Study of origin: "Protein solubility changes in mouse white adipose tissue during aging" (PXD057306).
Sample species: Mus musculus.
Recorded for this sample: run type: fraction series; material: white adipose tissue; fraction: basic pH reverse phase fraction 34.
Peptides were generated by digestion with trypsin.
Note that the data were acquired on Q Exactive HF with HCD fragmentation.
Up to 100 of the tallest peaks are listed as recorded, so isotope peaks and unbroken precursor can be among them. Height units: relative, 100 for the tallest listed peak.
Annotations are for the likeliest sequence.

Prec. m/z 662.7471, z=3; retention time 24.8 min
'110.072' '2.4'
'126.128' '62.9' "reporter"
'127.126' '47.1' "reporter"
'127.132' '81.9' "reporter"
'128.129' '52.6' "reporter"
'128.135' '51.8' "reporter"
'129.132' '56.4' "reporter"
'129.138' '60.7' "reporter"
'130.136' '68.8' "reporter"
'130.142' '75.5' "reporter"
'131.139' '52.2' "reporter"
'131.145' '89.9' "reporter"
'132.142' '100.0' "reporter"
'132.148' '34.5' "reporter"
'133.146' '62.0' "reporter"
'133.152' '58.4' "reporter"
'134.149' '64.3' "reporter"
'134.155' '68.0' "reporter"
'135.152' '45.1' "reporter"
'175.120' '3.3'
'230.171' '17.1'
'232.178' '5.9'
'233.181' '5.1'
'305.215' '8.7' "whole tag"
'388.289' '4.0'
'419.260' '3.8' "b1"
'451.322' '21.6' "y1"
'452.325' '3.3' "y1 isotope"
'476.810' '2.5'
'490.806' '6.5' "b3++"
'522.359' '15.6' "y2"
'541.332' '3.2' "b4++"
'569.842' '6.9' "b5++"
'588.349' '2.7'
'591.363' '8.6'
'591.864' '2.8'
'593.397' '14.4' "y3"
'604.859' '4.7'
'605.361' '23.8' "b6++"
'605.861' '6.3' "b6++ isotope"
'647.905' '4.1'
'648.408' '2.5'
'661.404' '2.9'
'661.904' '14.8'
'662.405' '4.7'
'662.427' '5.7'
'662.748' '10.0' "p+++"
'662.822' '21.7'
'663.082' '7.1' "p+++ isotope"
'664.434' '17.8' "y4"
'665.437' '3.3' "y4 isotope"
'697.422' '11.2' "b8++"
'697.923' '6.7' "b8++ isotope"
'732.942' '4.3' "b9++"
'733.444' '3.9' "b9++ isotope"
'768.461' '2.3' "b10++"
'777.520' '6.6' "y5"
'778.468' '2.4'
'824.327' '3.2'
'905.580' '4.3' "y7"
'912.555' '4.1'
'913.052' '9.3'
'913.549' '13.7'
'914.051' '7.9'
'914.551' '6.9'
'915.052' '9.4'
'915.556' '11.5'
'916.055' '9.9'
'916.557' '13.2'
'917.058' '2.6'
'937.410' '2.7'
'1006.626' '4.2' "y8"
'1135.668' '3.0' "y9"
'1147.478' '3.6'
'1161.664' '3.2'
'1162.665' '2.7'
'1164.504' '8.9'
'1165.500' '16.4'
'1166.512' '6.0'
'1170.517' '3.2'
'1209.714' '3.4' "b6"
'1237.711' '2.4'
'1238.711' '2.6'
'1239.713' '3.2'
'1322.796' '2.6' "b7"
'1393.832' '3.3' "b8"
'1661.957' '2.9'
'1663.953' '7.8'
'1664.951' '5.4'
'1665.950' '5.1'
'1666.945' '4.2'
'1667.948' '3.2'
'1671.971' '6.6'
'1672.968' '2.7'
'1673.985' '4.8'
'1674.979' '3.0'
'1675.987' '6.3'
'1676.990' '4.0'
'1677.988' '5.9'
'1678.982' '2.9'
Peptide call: [TMTpro]-NK[TMTpro]ETGALAAAK[TMTpro]
Assignment confidence: very strong
PTMs: a TMTpro tag on the N-terminus, a TMTpro tag on K2 and a TMTpro tag on K11
Elemental formula: C69[13C]21H155N17[15N]6O25
Protein: Serine/threonine-protein kinase 10 (Stk10, O55098)
Neutral mass: 1985.219 Da